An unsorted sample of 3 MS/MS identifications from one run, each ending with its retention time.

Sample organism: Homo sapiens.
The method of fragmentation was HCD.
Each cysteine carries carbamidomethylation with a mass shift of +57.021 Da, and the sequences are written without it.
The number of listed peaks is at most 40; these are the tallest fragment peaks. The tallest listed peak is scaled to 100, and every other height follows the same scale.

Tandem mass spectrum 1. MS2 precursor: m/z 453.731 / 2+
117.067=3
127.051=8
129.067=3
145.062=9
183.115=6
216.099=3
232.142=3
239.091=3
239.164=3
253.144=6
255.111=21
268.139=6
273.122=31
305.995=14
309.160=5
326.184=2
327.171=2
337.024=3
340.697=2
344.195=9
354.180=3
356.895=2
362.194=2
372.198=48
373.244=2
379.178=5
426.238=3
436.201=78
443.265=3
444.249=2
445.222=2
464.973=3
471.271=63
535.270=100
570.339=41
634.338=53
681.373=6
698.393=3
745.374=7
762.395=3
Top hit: GSQVVGM[Oxidation]GR [confident]
Ions assigned: 117.07 is a2 | 127.05 is b2-H2O | 145.06 is b2 | 216.10 is int. SQ | 232.14 is y2 | 255.11 is b3-H2O | 268.14 is y5++ | 273.12 is b3 | 309.16 is y6-NH3++ | 354.18 is b4-H2O | 379.18 is y3 | 436.20 is y4 | 445.22 is parent-NH3++ | 471.27 is y5-CH4SO | 535.27 is y5 | 570.34 is y6-CH4SO | 634.34 is y6 | 745.37 is y7-NH3 | 762.40 is y7
RT (min): 23.4

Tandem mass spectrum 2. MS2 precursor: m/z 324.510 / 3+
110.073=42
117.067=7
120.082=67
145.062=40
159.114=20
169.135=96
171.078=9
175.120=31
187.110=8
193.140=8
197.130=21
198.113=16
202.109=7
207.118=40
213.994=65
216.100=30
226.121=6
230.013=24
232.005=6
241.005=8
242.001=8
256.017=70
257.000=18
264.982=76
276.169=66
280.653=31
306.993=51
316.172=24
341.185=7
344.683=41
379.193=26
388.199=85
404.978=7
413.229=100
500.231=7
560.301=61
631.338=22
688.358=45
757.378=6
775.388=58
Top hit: PVSGAFHTR [confident]
Ions assigned: 110.07 is H immonium | 117.07 is int. SG-CO | 120.08 is F immonium | 145.06 is int. SG | 159.11 is int. VS-CO | 169.14 is a2 | 175.12 is y1 | 187.11 is int. VS | 197.13 is b2 | 198.11 is y3-H2O++ | 207.12 is y3++ | 216.10 is int. SGA | 276.17 is y2 | 280.65 is y4++ | 316.17 is y5++ | 341.19 is b4 | 344.68 is y6++ | 379.19 is y7-H2O++ | 388.20 is y7++ | 413.23 is y3 | 560.30 is y4 | 631.34 is y5 | 688.36 is y6 | 757.38 is y7-H2O | 775.39 is y7
RT (min): 39.7

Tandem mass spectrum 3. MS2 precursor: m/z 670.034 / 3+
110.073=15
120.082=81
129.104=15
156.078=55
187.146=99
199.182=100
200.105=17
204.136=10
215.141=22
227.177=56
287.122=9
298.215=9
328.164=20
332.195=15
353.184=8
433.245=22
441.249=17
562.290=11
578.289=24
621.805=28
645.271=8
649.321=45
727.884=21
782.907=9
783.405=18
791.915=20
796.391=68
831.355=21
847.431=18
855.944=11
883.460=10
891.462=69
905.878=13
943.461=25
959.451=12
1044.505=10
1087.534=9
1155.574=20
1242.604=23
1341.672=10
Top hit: LLAQQLVSPVKWEQTMH [confident]
Ions assigned: 110.07 is H immonium | 156.08 is y1 | 199.18 is a2 | 200.11 is int. AQ | 227.18 is b2 | 287.12 is y2 | 298.22 is b3 | 328.16 is int. AQQ | 441.25 is int. LAQQ | 578.29 is y9++ | 621.81 is y10++ | 645.27 is y5 | 727.88 is y12++ | 782.91 is y13-H2O++ | 783.41 is y13-NH3++ | 791.92 is y13++ | 831.36 is y6 | 847.43 is y14-NH3++ | 855.94 is y14++ | 891.46 is y15++ | 959.45 is y7 | 1155.57 is y9 | 1242.60 is y10 | 1341.67 is y11
RT (min): 57.0